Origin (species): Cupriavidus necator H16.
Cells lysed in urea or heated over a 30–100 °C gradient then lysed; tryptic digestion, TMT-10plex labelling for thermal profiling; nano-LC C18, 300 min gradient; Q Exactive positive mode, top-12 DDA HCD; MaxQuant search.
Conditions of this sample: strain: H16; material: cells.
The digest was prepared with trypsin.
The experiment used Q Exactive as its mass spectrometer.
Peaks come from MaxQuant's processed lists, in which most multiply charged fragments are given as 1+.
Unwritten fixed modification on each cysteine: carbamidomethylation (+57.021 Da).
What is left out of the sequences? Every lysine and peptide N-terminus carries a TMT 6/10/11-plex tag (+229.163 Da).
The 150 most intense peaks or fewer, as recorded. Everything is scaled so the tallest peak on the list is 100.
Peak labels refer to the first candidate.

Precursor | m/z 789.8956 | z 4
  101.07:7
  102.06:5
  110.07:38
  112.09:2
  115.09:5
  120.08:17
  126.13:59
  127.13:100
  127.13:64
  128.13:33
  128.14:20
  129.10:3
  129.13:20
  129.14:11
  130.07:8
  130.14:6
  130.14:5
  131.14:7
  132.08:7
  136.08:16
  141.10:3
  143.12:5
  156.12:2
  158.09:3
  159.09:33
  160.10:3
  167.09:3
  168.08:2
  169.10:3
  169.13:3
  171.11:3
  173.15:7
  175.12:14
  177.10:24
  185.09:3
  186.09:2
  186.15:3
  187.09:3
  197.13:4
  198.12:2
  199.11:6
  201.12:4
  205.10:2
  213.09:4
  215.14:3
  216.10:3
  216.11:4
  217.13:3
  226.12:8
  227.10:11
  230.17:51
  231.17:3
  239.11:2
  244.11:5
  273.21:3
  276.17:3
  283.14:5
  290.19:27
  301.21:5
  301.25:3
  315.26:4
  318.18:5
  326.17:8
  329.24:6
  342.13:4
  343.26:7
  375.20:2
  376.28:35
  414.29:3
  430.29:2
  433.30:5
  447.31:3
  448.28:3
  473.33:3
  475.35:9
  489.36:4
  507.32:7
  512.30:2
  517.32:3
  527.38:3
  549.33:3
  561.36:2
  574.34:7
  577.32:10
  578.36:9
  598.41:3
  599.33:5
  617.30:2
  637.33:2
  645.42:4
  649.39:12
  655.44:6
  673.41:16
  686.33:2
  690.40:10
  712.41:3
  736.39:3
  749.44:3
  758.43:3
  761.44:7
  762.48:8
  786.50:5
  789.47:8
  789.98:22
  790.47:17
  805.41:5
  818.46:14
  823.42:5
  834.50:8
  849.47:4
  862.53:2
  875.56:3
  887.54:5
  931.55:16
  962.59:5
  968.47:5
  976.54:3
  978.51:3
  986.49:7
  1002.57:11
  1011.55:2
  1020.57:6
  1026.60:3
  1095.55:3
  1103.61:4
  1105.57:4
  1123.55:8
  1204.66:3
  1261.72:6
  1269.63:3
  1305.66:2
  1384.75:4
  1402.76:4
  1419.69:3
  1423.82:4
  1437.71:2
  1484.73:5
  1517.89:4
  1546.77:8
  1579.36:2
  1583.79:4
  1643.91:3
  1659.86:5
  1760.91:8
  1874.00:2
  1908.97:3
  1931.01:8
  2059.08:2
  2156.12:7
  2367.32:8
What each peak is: 175.12 = y1, 276.17 = y2, 512.30 = y4, 599.33 = y5, 712.41 = y6, 849.47 = y7, 978.51 = y8, 1269.63 = y10, 1484.73 = y12, 1583.79 = y13, 1908.97 = y16, 301.21 = b1, 448.28 = b2, 577.32 = b3, 690.40 = b4, 761.44 = b5, 818.46 = b6, 158.09 = y1-NH3, 1419.69 = y24-H2O 2+, 273.21 = a1, 549.33 = a3, 790.47 = a6, 326.17 = internal-PEV, 342.13 = internal-EDP, 101.07 = imm(Q), 102.06 = imm(E), 110.07 = imm(H), 112.09 = imm(R-NH3), 120.08 = imm(F), 136.08 = imm(Y), 159.09 = imm(W), 230.17 = cleaved tag, 126.13 = reporter ion, 127.13 = reporter ion, 127.13 = reporter ion, 128.13 = reporter ion, 128.14 = reporter ion, 129.13 = reporter ion, 129.14 = reporter ion, 130.14 = reporter ion, 130.14 = reporter ion, 131.14 = reporter ion, 160.10 = imm(W) isotope, 231.17 = cleaved tag isotope
Best hit: AFELAGWEDPEVVSQYQEHLSHVTR
Confidence in the match: firm
Mods: only the fixed ones; Calculated mass: 3155.5515 Da; Matched intensity: 52%; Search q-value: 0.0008; Source protein: Methyltransferase domain-containing protein (ubiE2, Q0K3Q3); Location: 10-34; Precursor neutral mass: 3155.553 Da